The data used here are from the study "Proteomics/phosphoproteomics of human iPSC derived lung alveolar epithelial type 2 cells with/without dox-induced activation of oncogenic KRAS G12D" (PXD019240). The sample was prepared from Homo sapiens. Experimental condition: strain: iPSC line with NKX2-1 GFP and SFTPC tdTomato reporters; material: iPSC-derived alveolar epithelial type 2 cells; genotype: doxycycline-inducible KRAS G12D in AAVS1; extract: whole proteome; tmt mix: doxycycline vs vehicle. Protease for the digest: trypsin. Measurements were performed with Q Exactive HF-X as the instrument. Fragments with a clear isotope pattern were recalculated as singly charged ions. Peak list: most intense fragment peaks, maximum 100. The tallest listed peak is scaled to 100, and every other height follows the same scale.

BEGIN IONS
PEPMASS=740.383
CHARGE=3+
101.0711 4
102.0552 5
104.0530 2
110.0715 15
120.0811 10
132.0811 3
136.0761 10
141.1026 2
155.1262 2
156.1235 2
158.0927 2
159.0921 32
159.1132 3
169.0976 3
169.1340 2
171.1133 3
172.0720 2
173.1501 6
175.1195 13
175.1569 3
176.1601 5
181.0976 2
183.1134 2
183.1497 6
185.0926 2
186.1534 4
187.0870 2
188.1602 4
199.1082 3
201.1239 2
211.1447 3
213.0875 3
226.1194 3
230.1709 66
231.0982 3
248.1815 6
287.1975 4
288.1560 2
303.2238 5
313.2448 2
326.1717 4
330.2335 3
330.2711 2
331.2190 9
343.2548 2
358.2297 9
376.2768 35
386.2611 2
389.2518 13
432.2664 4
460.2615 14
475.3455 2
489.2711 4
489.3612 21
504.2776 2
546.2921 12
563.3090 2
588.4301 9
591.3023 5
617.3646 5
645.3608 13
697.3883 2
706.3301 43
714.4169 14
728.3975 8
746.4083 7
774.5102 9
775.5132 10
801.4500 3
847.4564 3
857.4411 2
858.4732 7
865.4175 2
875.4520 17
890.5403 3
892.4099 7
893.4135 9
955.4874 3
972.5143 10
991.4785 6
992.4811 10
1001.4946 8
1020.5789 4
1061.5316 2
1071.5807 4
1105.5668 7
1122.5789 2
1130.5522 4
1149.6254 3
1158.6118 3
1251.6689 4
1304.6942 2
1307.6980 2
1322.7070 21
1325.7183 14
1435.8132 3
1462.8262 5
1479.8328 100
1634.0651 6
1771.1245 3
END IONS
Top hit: (tmt)-QMGVTEWSVNGSPIDTLR
How sure: 99%
Also possible: nothing close
PTMs: a TMT 6/10/11-plex tag on the N-terminus; Elemental formula: C93[13C]4H156N25[15N]O31S; Share of listed intensity explained: 35%; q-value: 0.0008; Protein: Protein Wiz (WIZ, O95785); Protein's organism: Homo sapiens; Observed mass: 2218.127 Da
Annotation: [(175.1195, "y1 +R"), (389.2518, "y3 +TL"), (504.2776, "y4 +D"), (617.3646, "y5 +I"), (714.4169, "y6 +P"), (801.4500, "y7 +S"), (858.4732, "y8 +G"), (972.5143, "y9 +N"), (1071.5807, "y10 +V"), (1158.6118, "y11 +S"), (358.2297, "b1 +(tmt)-Q"), (489.2711, "b2 +M"), (546.2921, "b3 +G"), (645.3608, "b4 +V"), (746.4083, "b5 +T"), (875.4520, "b6 +E"), (1061.5316, "b7 +W"), (158.0927, "y1-NH3"), (697.3883, "y6-NH3"), (955.4874, "y9-NH3"), (728.3975, "b5-H2O"), (857.4411, "b6-H2O"), (1130.5522, "b8-H2O"), (330.2335, "a1"), (847.4564, "a6"), (326.1717, "PID internal"), (101.0711, "Q immonium"), (102.0552, "E immonium"), (104.0530, "M immonium"), (159.0921, "W immonium"), (230.1709, "cleaved tag")]